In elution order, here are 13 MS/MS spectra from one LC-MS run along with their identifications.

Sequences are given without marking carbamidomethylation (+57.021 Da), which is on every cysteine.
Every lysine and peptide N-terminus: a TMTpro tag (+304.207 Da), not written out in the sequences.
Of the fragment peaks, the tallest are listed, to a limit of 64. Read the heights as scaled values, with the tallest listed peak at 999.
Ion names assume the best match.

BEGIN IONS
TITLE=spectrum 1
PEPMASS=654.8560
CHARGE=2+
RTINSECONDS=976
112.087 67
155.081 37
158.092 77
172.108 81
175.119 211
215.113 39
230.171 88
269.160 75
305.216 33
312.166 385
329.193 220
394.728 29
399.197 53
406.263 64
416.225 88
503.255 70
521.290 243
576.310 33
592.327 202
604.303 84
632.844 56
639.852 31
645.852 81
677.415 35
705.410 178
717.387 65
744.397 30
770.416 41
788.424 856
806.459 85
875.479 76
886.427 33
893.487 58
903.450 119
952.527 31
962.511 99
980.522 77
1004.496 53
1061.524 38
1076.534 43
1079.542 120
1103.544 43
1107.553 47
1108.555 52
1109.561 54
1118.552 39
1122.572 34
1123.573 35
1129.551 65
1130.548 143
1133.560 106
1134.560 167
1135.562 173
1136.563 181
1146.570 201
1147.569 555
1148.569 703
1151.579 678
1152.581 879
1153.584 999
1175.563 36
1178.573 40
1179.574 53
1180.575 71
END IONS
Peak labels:
175.119 y1 +R
329.193 y3 +PG
416.225 y4 +S
503.255 y5 +S
604.303 y6 +T
717.387 y7 +L
788.424 y8 +A
903.450 y9 +D
406.263 b1 +T
521.290 b2 +D
592.327 b3 +A
705.410 b4 +L
806.459 b5 +T
893.487 b6 +S
980.522 b7 +S
158.092 y1-NH3
215.113 y2-NH3
312.166 y3-NH3
399.197 y4-NH3
770.416 y8-H2O
886.427 y9-NH3
875.479 b6-H2O
962.511 b7-H2O
677.415 a4
952.527 a7
645.852 precursor-H2O(2+)
112.087 immonium R-NH3
305.216 intact tag
Assignment: TDALTSSPGR
Confidence: 99%
Theoretical neutral mass: 1307.7006 Da
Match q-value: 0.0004
Source protein: DNA replication licensing factor MCM2 (MCM2, P49736)

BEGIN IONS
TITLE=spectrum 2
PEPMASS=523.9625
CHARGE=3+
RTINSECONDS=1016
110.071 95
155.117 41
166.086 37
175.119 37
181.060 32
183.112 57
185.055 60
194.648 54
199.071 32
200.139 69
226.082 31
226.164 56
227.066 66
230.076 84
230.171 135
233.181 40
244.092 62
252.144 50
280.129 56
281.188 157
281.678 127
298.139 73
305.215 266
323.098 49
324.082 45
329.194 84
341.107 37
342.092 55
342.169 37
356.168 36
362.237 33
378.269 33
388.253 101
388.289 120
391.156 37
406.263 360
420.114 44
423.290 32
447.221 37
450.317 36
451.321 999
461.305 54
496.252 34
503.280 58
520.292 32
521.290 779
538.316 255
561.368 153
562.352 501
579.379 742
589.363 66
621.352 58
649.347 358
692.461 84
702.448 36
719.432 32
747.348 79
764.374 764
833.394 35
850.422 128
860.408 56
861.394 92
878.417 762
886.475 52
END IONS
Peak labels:
451.321 y1 +K
226.164 y1(2+)
579.379 y2 +Q
692.461 y3 +I
406.263 b1 +T
521.290 b2 +D
649.347 b3 +Q
764.374 b4 +D
878.417 b5 +N
561.368 y2-H2O
562.352 y2-NH3
281.678 y2-NH3(2+)
503.280 b2-H2O
747.348 b4-NH3
860.408 b5-H2O
861.394 b5-NH3
378.269 a1
621.352 a3
850.422 a5
230.076 internal-DN
244.092 internal-DQ
305.215 intact tag
Assignment: TDQDNIQK
Confidence: 99%
Theoretical neutral mass: 1568.8655 Da
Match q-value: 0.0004
Source protein: Rho GTPase-activating protein 5 (ARHGAP5, Q13017)

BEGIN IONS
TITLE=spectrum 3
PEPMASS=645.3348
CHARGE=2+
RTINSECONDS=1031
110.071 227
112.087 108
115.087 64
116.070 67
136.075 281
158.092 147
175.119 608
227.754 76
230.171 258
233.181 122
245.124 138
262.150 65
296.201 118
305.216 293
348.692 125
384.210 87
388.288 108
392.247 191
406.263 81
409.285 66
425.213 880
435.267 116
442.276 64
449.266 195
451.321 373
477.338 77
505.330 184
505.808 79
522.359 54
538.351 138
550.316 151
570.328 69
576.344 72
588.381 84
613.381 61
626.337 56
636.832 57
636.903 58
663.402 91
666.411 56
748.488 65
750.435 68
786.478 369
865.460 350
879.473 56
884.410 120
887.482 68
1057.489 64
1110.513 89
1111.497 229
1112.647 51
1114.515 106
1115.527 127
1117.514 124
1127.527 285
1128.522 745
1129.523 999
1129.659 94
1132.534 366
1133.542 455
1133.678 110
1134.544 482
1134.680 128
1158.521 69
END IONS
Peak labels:
175.119 y1 +R
262.150 y2 +S
425.213 y3 +Y
884.410 y8
406.263 b1 +T
550.316 b3 +GS
663.402 b4 +L
750.435 b5 +S
865.460 b6 +D
158.092 y1-NH3
245.124 y2-NH3
636.832 precursor-NH3(2+)
112.087 immonium R-NH3
136.075 immonium Y
305.216 intact tag
Assignment: TGSLSDYSR
Confidence: 99%
Theoretical neutral mass: 1288.6584 Da
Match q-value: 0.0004
Source protein: Krueppel-like factor 13 (KLF13, Q9Y2Y9)

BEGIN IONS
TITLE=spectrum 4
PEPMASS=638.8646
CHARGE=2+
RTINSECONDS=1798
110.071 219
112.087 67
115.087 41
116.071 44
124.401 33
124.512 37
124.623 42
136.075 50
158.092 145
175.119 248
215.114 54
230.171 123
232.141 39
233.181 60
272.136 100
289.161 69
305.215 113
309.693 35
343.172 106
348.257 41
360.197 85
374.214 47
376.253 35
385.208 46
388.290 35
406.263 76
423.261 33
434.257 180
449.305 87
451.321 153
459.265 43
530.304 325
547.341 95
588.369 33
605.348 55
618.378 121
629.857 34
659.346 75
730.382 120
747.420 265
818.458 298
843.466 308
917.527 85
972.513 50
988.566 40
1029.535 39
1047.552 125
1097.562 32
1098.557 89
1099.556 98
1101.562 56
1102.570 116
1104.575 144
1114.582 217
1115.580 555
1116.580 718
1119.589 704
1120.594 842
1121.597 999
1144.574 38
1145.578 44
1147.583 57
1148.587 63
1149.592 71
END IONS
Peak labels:
175.119 y1 +R
232.141 y2 +G
289.161 y3 +G
360.197 y4 +A
459.265 y5 +V
530.304 y6 +A
659.346 y7 +E
730.382 y8 +A
843.466 y9 +L
434.257 b1 +E
547.341 b2 +L
618.378 b3 +A
747.420 b4 +E
818.458 b5 +A
917.527 b6 +V
988.566 b7 +A
158.092 y1-NH3
215.114 y2-NH3
272.136 y3-NH3
343.172 y4-NH3
406.263 a1
629.857 precursor-H2O(2+)
385.208 internal-LAEA
112.087 immonium R-NH3
305.215 intact tag
Assignment: ELAEAVAGGR
Confidence: 99%
Theoretical neutral mass: 1275.7108 Da
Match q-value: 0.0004
Source protein: SUMO-activating enzyme subunit 2 (UBA2, Q9UBT2)

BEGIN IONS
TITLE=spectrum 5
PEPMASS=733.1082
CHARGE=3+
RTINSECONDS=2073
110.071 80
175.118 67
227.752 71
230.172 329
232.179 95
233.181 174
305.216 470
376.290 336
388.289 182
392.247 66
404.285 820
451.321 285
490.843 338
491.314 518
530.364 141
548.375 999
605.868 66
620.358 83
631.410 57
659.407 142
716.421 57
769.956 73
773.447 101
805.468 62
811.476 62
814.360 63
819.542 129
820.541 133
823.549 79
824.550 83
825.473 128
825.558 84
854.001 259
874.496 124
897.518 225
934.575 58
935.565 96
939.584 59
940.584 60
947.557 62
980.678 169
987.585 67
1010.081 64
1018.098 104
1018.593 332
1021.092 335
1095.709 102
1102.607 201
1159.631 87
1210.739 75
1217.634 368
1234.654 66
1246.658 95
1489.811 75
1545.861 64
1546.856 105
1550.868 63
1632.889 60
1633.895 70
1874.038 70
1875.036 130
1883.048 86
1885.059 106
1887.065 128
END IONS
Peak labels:
451.321 y1 +K
548.375 y2 +P
980.678 y3 +K
490.843 y3(2+)
1095.709 y4 +D
1210.739 y5 +D
605.868 y5(2+)
769.956 y9(2+)
805.468 y10(2+) +A
854.001 y11(2+) +P
897.518 y12(2+) +S
404.285 b1 +V
491.314 b2 +S
659.407 b4 +PA
716.421 b5 +G
773.447 b6 +G
874.496 b7 +T
987.585 b8 +L
1102.607 b9 +D
1217.634 b10 +D
825.473 b11(2+) +K
530.364 y2-H2O
376.290 a1
631.410 a4
305.216 intact tag
Assignment: VSPAGGTLDDKPK
Confidence: 99%
Theoretical neutral mass: 2196.2936 Da
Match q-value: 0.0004
Source protein: HMG box transcription factor BBX (BBX, Q8WY36)

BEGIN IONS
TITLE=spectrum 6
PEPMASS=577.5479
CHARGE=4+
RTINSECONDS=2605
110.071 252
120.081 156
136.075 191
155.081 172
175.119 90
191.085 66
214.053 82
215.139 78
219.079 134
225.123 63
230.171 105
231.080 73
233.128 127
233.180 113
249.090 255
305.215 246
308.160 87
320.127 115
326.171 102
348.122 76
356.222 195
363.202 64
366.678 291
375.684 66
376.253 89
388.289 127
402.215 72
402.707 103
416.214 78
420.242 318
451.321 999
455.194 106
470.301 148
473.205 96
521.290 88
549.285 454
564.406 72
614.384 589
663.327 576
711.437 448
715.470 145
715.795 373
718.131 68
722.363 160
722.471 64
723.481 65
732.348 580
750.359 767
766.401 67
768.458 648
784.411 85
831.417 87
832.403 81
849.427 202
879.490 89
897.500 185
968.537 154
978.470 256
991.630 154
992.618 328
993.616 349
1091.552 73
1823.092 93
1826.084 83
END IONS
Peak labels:
451.321 y1 +K
614.384 y2 +Y
711.437 y3 +P
356.222 y3(2+)
768.458 y4 +G
897.500 y5 +E
968.537 y6 +A
420.242 b1 +D
549.285 b2 +E
663.327 b3 +N
750.359 b4 +S
849.427 b5 +V
978.470 b6 +E
1091.552 b7 +L
879.490 y5-H2O
732.348 b4-H2O
831.417 b5-H2O
832.403 b5-NH3
521.290 a2
722.363 a4
155.081 internal-GP
191.085 internal-M[+15.9949]A-CO
215.139 internal-LT
219.079 internal-M[+15.9949]A
231.080 internal-TM[+15.9949]-H2O
249.090 internal-TM[+15.9949]
320.127 internal-TM[+15.9949]A
348.122 internal-M[+15.9949]AE
136.075 immonium Y
305.215 intact tag
Assignment: DENSVELTM[+15.9949]AEGPYK
Confidence: 99%
Theoretical neutral mass: 2306.1597 Da
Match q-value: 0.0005
Source protein: Neutral alpha-glucosidase AB (GANAB, Q14697)

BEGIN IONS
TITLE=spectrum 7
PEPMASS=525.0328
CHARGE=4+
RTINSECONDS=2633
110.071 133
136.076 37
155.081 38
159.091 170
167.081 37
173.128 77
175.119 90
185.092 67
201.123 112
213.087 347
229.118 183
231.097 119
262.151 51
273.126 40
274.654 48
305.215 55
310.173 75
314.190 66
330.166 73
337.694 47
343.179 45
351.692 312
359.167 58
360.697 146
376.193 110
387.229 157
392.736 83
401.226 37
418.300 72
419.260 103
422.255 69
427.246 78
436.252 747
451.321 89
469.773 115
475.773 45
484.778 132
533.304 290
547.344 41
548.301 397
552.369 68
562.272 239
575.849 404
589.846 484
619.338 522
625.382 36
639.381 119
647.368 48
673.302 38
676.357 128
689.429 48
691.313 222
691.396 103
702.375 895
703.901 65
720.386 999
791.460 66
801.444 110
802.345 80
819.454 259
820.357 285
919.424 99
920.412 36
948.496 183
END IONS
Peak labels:
175.119 y1 +R
262.151 y2 +S
376.193 y3 +N
562.272 y4 +W
691.313 y5 +E
820.357 y6 +E
919.424 y7 +V
392.736 b4(2+)
436.252 b5(2+) +S
484.778 b6(2+) +P
533.304 b7(2+) +P
589.846 b8(2+) +I
639.381 b9(2+) +V
703.901 b10(2+) +E
359.167 y3-NH3
273.126 y4-NH3(2+)
673.302 y5-H2O
802.345 y6-H2O
427.246 b5-H2O(2+)
475.773 b6-H2O(2+)
159.091 immonium W
305.215 intact tag
Assignment: RPPESPPIVEEWNSR
Confidence: 99%
Theoretical neutral mass: 2096.0975 Da
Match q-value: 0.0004

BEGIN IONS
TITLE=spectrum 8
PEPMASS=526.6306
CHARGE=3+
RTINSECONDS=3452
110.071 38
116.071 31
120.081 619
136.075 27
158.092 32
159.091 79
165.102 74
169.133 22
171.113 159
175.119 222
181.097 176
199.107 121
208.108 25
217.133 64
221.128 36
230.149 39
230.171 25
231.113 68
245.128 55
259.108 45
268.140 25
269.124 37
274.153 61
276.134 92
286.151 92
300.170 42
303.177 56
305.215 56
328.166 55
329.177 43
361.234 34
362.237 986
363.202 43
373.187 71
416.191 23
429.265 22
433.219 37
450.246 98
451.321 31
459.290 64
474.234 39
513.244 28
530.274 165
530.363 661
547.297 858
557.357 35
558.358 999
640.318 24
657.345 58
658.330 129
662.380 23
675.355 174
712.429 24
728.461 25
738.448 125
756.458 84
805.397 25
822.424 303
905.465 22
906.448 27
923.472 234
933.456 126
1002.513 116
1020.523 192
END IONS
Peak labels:
175.119 y1 +R
303.177 y2 +Q
450.246 y3 +F
547.297 y4 +P
274.153 y4(2+)
675.355 y5 +Q
822.424 y6 +F
923.472 y7 +T
1020.523 y8 +P
362.237 b1 +G
459.290 b2 +P
558.358 b3 +V
756.458 b5 +PT
158.092 y1-NH3
286.151 y2-NH3
433.219 y3-NH3
530.274 y4-NH3
658.330 y5-NH3
805.397 y6-NH3
905.465 y7-H2O
906.448 y7-NH3
1002.513 y8-H2O
738.448 b5-H2O
530.363 a3
728.461 a5
171.113 internal-PT-CO
181.097 internal-PT-H2O
199.107 internal-PT
217.133 internal-PF-CO
245.128 internal-PF
276.134 internal-FQ
373.187 internal-FQP
474.234 internal-PTFQ
120.081 immonium F
305.215 intact tag
Assignment: GPVPTFQPFQR
Confidence: 99%
Theoretical neutral mass: 1576.8687 Da
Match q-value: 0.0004
Source protein: Negative elongation factor E (NELFE, P18615)

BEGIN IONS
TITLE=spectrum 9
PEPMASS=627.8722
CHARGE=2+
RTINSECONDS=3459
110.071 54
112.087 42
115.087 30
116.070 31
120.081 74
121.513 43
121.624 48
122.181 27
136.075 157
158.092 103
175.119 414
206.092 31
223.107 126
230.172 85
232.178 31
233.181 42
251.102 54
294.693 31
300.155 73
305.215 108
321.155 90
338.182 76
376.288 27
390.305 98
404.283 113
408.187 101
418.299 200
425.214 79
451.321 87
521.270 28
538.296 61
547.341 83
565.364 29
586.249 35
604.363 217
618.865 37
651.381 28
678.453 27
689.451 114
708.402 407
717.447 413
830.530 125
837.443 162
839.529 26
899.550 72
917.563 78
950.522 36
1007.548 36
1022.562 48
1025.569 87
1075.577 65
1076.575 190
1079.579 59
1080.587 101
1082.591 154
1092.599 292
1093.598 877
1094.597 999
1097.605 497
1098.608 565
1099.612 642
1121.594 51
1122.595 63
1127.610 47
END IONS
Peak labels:
175.119 y1 +R
338.182 y2 +Y
425.214 y3 +S
538.296 y4 +I
651.381 y5 +L
708.402 y6 +G
837.443 y7 +E
418.299 b1 +I
547.341 b2 +E
604.363 b3 +G
717.447 b4 +L
830.530 b5 +I
917.563 b6 +S
158.092 y1-NH3
321.155 y2-NH3
408.187 y3-NH3
521.270 y4-NH3
899.550 b6-H2O
390.305 a1
689.451 a4
618.865 precursor-H2O(2+)
300.155 internal-EGL
112.087 immonium R-NH3
136.075 immonium Y
305.215 intact tag
Assignment: IEGLISYR
Confidence: 99%
Theoretical neutral mass: 1253.7304 Da
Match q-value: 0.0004
Source protein: Proton-coupled zinc antiporter SLC30A5 (SLC30A5, Q8TAD4)

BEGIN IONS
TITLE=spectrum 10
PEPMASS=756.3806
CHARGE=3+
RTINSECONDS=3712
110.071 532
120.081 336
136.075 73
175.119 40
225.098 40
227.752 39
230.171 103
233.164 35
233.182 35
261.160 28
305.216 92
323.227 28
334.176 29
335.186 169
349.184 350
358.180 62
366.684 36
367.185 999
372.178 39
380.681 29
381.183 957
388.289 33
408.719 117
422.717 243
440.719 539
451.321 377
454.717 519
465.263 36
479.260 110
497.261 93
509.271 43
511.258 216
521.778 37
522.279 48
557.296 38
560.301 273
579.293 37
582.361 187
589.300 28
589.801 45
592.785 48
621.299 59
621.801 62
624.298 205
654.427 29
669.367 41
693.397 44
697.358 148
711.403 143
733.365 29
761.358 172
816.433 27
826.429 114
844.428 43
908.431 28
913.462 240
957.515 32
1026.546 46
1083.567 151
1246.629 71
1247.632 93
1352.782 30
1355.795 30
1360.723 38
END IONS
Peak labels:
451.321 y1 +K
582.361 y2 +M
711.403 y3 +E
826.429 y4 +D
913.462 y5 +S
1026.546 y6 +L
1083.567 y7 +G
1246.629 y8 +Y
509.271 b2 +GM[+15.9949]
624.298 b3 +D
761.358 b4 +H
381.183 b4(2+)
908.431 b5 +F
454.717 b5(2+)
511.258 b6(2+) +L
592.785 b7(2+) +Y
621.299 b8(2+) +G
693.397 y3-H2O
560.301 b3-CH4SO
697.358 b4-CH4SO
372.178 b4-H2O(2+)
844.428 b5-CH4SO
957.515 b6-CH4SO
733.365 a4
233.164 internal-FL-CO
261.160 internal-FL
334.176 internal-LYG
110.071 immonium H
120.081 immonium F
136.075 immonium Y
305.216 intact tag
621.801 b8(2+) iso1
1247.632 y8 iso1
Assignment: GM[+15.9949]DHFLYGLSDEMK
Confidence: 99%
Theoretical neutral mass: 2266.1259 Da
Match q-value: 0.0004
Source protein: Presequence protease, mitochondrial (PITRM1, Q5JRX3)

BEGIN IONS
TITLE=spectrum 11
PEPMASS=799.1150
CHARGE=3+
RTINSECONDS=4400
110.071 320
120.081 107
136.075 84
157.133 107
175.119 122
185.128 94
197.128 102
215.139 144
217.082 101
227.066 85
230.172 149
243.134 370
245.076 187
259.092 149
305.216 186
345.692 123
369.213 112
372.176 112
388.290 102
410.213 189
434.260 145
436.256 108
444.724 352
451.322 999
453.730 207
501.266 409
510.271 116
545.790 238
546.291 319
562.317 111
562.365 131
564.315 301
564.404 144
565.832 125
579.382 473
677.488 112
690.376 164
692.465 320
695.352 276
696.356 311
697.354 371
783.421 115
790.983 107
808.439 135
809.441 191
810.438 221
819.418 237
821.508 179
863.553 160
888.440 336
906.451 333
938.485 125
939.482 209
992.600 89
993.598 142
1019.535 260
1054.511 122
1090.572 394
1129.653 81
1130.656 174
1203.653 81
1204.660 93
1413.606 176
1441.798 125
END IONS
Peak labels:
451.322 y1 +K
579.382 y2 +Q
692.465 y3 +L
821.508 y4 +E
434.260 b1 +E
562.317 b2 +Q
690.376 b3 +Q
819.418 b4 +E
906.451 b5 +S
1019.535 b6 +L
1090.572 b7 +A
1203.653 b8 +L
888.440 b5-H2O
372.176 internal-LEE
305.216 intact tag
1204.660 b8 iso1
Assignment: EQQESLALEELELQK
Confidence: 99%
Theoretical neutral mass: 2394.3139 Da
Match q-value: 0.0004
Source protein: Golgin subfamily A member 4 (GOLGA4, Q13439)

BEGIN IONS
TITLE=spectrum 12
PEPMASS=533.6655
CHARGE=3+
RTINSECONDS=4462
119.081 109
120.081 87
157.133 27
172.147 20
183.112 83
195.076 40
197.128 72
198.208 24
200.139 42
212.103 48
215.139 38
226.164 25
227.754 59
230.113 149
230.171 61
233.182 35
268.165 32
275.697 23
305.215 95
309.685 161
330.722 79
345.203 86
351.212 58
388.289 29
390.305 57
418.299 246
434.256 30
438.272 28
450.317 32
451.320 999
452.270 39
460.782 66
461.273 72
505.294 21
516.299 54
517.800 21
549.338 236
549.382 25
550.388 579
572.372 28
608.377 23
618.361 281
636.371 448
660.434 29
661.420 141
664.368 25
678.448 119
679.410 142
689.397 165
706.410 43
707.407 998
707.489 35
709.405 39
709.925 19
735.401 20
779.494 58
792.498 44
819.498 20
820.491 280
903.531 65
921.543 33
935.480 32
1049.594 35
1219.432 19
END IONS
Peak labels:
451.320 y1 +K
226.164 y1(2+)
550.388 y2 +V
275.697 y2(2+)
678.448 y3 +Q
779.494 y4 +T
418.299 b1 +L
549.338 b2 +M
636.371 b3 +S
707.407 b4 +A
820.491 b5 +L
921.543 b6 +T
1049.594 b7 +Q
660.434 y3-H2O
661.420 y3-NH3
618.361 b3-H2O
689.397 b4-H2O
903.531 b6-H2O
390.305 a1
608.377 a3
679.410 a4
792.498 a5
197.128 internal-LT-H2O
212.103 internal-TQ-H2O
215.139 internal-LT
230.113 internal-TQ
305.215 intact tag
Assignment: LMSALTQVK
Confidence: 99%
Theoretical neutral mass: 1597.9722 Da
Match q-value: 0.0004
Source protein: Ras GTPase-activating protein nGAP (RASAL2, Q9UJF2)

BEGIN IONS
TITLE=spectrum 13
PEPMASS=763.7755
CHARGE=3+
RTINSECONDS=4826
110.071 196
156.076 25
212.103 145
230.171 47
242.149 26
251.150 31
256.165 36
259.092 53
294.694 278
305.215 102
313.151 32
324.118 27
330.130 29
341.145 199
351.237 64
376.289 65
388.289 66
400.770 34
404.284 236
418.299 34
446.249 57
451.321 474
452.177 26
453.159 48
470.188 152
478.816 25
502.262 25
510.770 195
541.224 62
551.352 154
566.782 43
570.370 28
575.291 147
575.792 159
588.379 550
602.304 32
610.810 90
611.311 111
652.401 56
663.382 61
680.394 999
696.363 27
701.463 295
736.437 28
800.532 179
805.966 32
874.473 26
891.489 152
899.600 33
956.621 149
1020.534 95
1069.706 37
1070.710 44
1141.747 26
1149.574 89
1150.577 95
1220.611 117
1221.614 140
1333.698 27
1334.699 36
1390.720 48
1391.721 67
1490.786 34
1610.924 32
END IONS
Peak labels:
451.321 y1 +K
588.379 y2 +H
294.694 y2(2+)
701.463 y3 +L
351.237 y3(2+)
800.532 y4 +V
400.770 y4(2+)
899.600 y5 +V
956.621 y6 +G
478.816 y6(2+)
1069.706 y7 +L
404.284 b1 +V
551.352 b2 +F
680.394 b3 +E
891.489 b5 +PN
1020.534 b6 +E
1149.574 b7 +E
1220.611 b8 +A
1333.698 b9 +L
1390.720 b10 +G
570.370 y2-H2O
376.289 a1
652.401 a3
212.103 internal-PN
242.149 internal-ALG
251.150 internal-LH
256.165 internal-GVV
259.092 internal-EE
330.130 internal-EEA
341.145 internal-EPN
470.188 internal-EPNE
541.224 internal-PNEEA
110.071 immonium H
305.215 intact tag
1070.710 y7 iso1
1150.577 b7 iso1
1221.614 b8 iso1
1334.699 b9 iso1
1391.721 b10 iso1
Assignment: VFEPNEEALGVVLHK
Confidence: 99%
Theoretical neutral mass: 2288.3026 Da
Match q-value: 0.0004
Source protein: Mitochondrial import inner membrane translocase subunit TIM44 (TIMM44, O43615)

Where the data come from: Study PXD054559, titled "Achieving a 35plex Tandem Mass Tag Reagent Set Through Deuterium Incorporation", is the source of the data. Biological source: Homo sapiens. Recorded for this sample: material: cells. Enzymatic digestion was performed using trypsin. Ions fragmented via HCD.